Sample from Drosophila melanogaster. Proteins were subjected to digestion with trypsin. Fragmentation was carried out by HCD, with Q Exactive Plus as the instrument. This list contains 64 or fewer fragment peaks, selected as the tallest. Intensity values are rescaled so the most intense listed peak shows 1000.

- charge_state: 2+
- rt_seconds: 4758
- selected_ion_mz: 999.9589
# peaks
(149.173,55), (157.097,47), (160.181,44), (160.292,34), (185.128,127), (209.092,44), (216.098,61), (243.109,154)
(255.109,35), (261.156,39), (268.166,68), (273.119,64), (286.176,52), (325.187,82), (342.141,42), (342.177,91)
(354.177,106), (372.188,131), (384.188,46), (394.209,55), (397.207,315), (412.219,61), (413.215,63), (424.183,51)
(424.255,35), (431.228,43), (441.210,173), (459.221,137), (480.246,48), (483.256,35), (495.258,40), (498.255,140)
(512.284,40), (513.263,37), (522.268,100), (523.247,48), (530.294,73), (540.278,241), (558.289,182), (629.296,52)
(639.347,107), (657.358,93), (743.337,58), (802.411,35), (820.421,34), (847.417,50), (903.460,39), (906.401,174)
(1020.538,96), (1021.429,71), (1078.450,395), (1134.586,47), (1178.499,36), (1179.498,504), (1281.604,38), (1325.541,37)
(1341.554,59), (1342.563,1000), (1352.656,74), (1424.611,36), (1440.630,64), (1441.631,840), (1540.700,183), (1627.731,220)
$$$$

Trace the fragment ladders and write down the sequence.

At charge 2+, a precursor m/z of 999.9589 gives a neutral mass of 1997.903 Da.

The y series is read from the C-terminus and starts from water plus a proton (19.018):
y1 185.128: +166.110 = R(+10.01)
y3 397.207: +212.079 = a gap that fits D + P (order open)
y4 498.255: +101.048 = T
y5 629.296: +131.041 = M
y6 743.337: +114.041 = N
y7 906.401: +163.064 = Y
y8 1021.429: +115.028 = D
y9 1078.450: +57.021 = G
y10 1179.498: +101.048 = T
y11 1342.563: +163.065 = Y
y12 1441.631: +99.068 = V
y13 1540.700: +99.069 = V
y14 1627.731: +87.031 = S
Remaining mass between the last y ion and MH+: 371.18 = an unresolved gap

b ladder, starting at 1.007 for a proton, read from the N-terminus:
b 157.097: +156.090 = a gap that fits R, or G + V (order open)
b 372.188: +215.091 = a gap that fits N + T, or Q + S (order open)
b 459.221: +87.033 = S
b 558.289: +99.068 = V
b 657.358: +99.069 = V
b 820.421: +163.063 = Y

These steps get as far as {156.090}{215.091}SVVYTGDYNMT{212.079}R(+10), leaving the gaps open.

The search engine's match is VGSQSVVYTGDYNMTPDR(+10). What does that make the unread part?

156.090 = VG (calculated 156.090)
215.091 = SQ (calculated 215.091)
212.079 = PD (calculated 212.080)
Calculated mass 1997.903 Da; observed 1997.903 Da.

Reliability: almost certain, 99%
Peak identities:
ion	m/z
y11	1342.563
y12	1441.631
y10	1179.498
y9	1078.450
y3	397.207
b6-H2O	540.278
y14	1627.731
y13	1540.700
b6	558.289
y7	906.401
b5-H2O	441.210
y4	498.255
b5	459.221
b4	372.188
y1	185.128
b7-H2O	639.347
b4-H2O	354.177
b7	657.358
a6	530.294
y8	1021.429
int(SVV-H2O)	268.166
int(GSQ)	273.119
int(SQ)	216.098
y6	743.337
int(SVV)	286.176
y5	629.296
y4-H2O	480.246
b2	157.097
a5	431.228
b9-H2O	903.460
y11-NH3	1325.541
y12-NH3	1424.611
int(GSQ-H2O)	255.109
b8-H2O	802.411
b8	820.421